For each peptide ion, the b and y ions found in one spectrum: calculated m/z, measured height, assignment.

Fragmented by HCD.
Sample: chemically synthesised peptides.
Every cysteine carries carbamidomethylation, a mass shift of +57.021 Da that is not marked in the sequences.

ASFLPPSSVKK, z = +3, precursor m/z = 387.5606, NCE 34
147.113	40	y1
159.076	22	b2
275.208	25	y2
306.145	8	b3
323.200	23	y6^2+
371.727	87	y7^2+
374.276	6	y3
419.229	3	b4
461.308	10	y4
548.340	25	y5
645.393	100	y6
742.446	79	y7
855.530	4	y8

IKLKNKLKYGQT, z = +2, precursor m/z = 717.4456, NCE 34
120.066	6	y1
242.186	100	b2
248.124	9	y2
305.146	3	y3
355.270	44	b3
468.209	9	y4
483.365	9	b4
483.845	4	b8^2+
540.314	15	y9^2+
565.376	10	b9^2+
593.887	4	b10^2+
596.304	45	y5
596.856	29	y10^2+
657.916	31	b11^2+
660.904	35	y11^2+
709.388	29	y6
725.503	22	b6
837.483	20	y7
951.526	47	y8
966.682	9	b8
1079.621	42	y9
1129.746	8	b9
1186.767	6	b10
1192.705	34	y10

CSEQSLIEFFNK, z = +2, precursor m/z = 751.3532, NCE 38
147.113	34	y1
248.070	59	b2
261.156	100	y2
377.113	51	b3
408.224	73	y3
505.171	10	b4
555.293	65	y4
592.203	3	b5
684.335	49	y5
797.419	35	y6
910.503	17	y7
997.535	27	y8
1125.594	4	y9
1254.636	4	y10